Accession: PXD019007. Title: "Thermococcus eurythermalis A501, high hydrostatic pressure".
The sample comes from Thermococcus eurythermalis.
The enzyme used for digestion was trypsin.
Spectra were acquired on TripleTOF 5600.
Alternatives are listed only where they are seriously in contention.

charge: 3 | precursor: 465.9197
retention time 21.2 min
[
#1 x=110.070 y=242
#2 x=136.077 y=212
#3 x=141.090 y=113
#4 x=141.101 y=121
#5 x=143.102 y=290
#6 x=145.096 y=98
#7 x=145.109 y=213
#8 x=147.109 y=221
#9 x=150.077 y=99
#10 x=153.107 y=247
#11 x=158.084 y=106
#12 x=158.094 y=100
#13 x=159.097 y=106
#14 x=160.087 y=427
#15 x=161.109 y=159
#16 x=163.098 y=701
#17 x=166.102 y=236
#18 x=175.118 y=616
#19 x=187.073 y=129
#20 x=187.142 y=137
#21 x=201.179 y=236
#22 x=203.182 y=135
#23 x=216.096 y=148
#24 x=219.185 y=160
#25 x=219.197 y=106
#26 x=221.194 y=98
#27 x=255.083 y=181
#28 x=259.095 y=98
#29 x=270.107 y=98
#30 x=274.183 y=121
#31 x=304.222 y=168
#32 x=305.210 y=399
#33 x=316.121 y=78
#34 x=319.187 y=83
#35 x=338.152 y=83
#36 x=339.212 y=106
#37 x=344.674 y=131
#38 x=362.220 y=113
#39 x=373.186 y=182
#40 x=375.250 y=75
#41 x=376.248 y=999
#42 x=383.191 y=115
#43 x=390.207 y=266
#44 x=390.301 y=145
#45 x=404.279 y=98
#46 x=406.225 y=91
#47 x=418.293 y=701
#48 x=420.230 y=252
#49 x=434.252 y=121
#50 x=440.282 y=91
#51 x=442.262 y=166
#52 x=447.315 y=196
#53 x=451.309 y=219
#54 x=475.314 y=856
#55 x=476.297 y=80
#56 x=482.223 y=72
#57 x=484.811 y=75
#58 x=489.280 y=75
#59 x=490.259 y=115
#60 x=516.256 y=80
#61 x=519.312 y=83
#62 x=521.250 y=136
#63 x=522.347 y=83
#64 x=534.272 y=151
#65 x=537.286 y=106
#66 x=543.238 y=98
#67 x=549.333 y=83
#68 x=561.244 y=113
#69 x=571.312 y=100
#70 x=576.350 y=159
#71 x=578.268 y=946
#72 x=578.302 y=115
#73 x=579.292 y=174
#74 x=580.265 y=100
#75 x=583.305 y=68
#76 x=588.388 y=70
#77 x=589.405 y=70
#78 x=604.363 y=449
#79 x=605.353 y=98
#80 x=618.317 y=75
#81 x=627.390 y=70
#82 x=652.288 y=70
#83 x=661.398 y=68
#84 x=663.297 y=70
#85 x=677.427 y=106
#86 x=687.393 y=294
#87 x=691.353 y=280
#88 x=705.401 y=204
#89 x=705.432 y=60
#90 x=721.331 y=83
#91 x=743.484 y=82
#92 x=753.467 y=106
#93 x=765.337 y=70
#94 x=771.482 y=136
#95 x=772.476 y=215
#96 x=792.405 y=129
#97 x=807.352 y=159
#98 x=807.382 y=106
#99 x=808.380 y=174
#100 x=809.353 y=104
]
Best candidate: (itraq8)-IGETLGMSQR
How sure: near certain
PTMs: an iTRAQ 8-plex tag on the N-terminus
Formula: C51[13C]7H102N17[15N]O19S
Precursor mass error: -8.7 ppm
Intensity explained: 33%
Bonds covered: 8 of 9
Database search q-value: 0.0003
Protein match: Indolepyruvate oxidoreductase subunit B (TEU_00955, A0A097QRC0)
Protein's organism: Thermococcus eurythermalis
Observed mass: 1394.737 Da
Residues the ladder does not order: S8-Q9
Fragment ions: 158.094 is y1-NH3, 175.118 is y1, 305.210 is intact tag, 373.186 is y3-NH3, 390.207 is y3, 390.301 is a1, 418.293 is b1, 447.315 is a2, 475.314 is b2, 521.250 is y4, 561.244 is y5-NH3, 578.268 is y5, 604.363 is b3, 687.393 is b4-H2O, 691.353 is y6, 705.401 is b4, 792.405 is y7